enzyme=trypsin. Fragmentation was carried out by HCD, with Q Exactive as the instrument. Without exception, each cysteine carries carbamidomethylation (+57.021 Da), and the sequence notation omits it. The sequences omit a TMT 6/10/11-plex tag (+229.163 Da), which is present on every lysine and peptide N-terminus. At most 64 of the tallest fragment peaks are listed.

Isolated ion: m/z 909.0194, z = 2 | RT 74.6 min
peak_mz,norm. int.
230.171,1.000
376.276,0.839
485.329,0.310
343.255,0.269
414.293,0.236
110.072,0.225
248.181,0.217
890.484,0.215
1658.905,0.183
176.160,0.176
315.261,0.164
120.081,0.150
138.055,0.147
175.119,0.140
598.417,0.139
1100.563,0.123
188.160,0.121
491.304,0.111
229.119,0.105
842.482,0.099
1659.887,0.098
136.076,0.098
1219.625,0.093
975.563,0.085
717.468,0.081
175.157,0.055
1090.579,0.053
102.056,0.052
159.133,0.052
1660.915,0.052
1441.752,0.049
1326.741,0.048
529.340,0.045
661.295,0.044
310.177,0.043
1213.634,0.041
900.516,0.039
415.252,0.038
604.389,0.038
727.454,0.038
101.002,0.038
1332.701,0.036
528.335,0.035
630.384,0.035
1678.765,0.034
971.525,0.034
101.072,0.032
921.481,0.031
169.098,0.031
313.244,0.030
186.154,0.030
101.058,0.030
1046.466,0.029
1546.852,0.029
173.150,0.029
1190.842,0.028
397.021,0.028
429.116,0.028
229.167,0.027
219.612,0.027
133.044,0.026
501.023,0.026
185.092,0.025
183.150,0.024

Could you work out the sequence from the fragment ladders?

The precursor, m/z 909.0194 with charge state 2+, has neutral mass 1816.024 Da.

y fragments, read from the C-terminus, starting with one water and one proton (19.018):
y1 376.276: +357.258 = K(+229.16)
y2 491.304: +115.028 = D
y3 604.389: +113.085 = L/I
y4 717.468: +113.079 = L/I
y6 975.563: +258.095 = tentatively E + E
y7 1090.579: +115.016 = D
y8 1219.625: +129.046 = E
y9 1332.701: +113.076 = L/I
Mass difference, last y ion to MH+: 484.33 = perhaps R + V, after taking off the terminal +229.16 (order unknown)

Start at 1.007 (a proton) and follow the b series from the N-terminus:
b1 343.255: +342.248 = L/I with the terminal +229.16
b2 414.293: +71.038 = A
b3 485.329: +71.036 = A
b4 598.417: +113.088 = L/I
b5 727.454: +129.037 = E
b6 842.482: +115.028 = D
b7 971.525: +129.043 = E
b8 1100.563: +129.038 = E
b9 1213.634: +113.071 = L/I
b11 1441.752: +228.118 = perhaps D + L/I, or E + V (order unknown)
The whole peptide (MH+ - H2O) lies 357.27 above the last b ion, matching K(+229.16)

The peptide assignment is LAAIEDEELLDK, for which the calculated mass is 1816.024 Da. Note that the steps do not separate L from I.

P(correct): 0.99
Marked peaks: imm. E at 102.056; LD internal at 229.119; cleaved tag at 230.171; a1 at 315.261; b1 at 343.255; y1 at 376.276; b2 at 414.293; b3 at 485.329; y2 at 491.304; b4 at 598.417; y3 at 604.389; y4 at 717.468; b5 at 727.454; b6 at 842.482; p-NH3++ at 900.516; b7 at 971.525; y6 at 975.563; y7 at 1090.579; b8 at 1100.563; b9 at 1213.634; y8 at 1219.625; b10 at 1326.741; y9 at 1332.701; b11 at 1441.752